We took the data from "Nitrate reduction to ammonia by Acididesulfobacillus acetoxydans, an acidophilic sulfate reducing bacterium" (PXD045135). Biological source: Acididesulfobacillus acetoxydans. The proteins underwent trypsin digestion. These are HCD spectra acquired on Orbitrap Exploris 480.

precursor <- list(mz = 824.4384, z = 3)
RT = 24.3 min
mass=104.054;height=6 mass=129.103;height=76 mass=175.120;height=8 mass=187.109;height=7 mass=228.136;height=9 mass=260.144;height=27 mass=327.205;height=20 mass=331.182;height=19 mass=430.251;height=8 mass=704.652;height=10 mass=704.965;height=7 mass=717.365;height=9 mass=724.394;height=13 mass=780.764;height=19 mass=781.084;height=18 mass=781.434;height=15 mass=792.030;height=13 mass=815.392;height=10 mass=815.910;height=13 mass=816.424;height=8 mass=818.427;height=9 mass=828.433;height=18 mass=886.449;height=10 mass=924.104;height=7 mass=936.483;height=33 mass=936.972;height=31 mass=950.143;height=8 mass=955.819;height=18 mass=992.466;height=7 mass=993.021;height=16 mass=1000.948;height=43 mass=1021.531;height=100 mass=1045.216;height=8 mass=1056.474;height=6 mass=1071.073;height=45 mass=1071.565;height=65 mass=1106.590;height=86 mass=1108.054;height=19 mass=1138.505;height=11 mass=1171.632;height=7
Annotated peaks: 175.120 y(1)+ +R, 828.433 y(14)++, 936.483 y(16)++ +TD, 993.021 y(17)++ +I, 1021.531 y(18)++ +G, 1071.073 y(19)++ +V, 1106.590 y(20)++ +A, 260.144 b(2)+ +MK, 331.182 b(3)+ +A, 430.251 b(4)+ +V, 816.424 b(8)+, 818.427 p-H2O+++, 228.136 internal AVG, 104.054 imm M
Putative peptide: MKAVGITDTTLRDAHQSLWATR
How sure: 0.90
Share of listed intensity explained: 46%; Cleavages seen: 7 of 21; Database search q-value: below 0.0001; Protein match: Acetyl-CoA carboxylase (DEACI_2500, A0A8S0WGS3); Protein positions: 1-22; Protein's organism: Acididesulfobacillus acetoxydans; Measured neutral mass: 2470.293 Da